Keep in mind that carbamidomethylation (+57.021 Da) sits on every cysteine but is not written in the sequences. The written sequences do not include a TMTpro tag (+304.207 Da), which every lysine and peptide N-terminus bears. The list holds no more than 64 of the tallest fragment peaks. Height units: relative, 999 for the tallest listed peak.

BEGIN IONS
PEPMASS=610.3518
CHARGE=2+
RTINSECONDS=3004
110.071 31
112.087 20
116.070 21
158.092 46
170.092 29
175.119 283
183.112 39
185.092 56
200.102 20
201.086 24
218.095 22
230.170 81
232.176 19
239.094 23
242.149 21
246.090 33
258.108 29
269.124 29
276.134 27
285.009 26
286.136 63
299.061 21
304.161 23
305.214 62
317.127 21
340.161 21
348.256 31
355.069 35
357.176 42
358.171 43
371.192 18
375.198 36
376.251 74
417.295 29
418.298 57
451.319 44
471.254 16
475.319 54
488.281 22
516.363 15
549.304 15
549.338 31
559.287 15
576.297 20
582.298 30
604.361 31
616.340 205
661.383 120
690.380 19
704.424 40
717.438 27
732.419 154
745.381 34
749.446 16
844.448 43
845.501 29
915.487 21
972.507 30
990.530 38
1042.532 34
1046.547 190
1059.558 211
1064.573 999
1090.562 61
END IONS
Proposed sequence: AVEGAIAER - 0.99
Precursor mass error: -0.2 ppm | Explained intensity: 37% | Bond coverage: 8 of 8 | Source protein: Zinc finger protein ZPR1 (Zpr1, Q62384) | Location: 166-174 | Species: Mus musculus | Order not fixed by the main ion series: none
Assignments: y1 +R at 175.119, y2 +E at 304.161, y3 +A at 375.198, y4 +I at 488.281, y6 +GA at 616.340, y7 +E at 745.381, y8 +V at 844.448, b1 +A at 376.251, b2 +V at 475.319, b3 +E at 604.361, b4 +G at 661.383, b5 +A at 732.419, b6 +I at 845.501, y1-NH3 at 158.092, y3-NH3 at 358.171, y4-NH3 at 471.254, a1 at 348.256, a5 at 704.424, internal GAI at 242.149, internal EGA at 258.108, internal VEGA at 357.176, internal EGAI at 371.192, imm(R-NH3) at 112.087, intact tag at 305.214

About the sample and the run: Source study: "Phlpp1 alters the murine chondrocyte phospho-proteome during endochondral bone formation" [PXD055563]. Sampled organism(s): Mus musculus. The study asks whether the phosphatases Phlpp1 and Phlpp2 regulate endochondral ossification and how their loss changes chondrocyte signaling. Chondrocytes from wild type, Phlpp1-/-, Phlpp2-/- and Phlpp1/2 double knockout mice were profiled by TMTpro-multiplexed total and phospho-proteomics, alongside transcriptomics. Sample details: material: chondrocytes; extract: total protein (unenriched); fraction: 03. Proteins were cut into peptides with trypsin. Analysis was carried out on Orbitrap Fusion Lumos.